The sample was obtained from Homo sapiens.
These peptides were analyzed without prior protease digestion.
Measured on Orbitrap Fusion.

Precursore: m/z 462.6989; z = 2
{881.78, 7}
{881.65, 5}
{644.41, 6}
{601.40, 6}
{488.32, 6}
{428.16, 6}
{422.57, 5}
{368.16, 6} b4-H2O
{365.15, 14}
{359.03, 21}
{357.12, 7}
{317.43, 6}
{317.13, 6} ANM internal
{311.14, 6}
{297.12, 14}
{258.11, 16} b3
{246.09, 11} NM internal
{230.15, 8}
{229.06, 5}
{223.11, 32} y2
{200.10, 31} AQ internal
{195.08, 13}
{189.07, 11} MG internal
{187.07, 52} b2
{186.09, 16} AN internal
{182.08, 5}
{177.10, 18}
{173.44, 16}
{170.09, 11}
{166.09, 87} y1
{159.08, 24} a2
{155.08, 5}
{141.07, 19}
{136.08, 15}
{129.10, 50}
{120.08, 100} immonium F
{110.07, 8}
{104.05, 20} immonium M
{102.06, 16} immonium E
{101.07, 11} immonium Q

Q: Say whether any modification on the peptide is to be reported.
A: No modifications to list.

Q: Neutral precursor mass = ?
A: The neutral mass is 923.383 Da, from (m/z − 1.00728) × 2.

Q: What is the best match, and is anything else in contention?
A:
1. GEAQANMGF	probable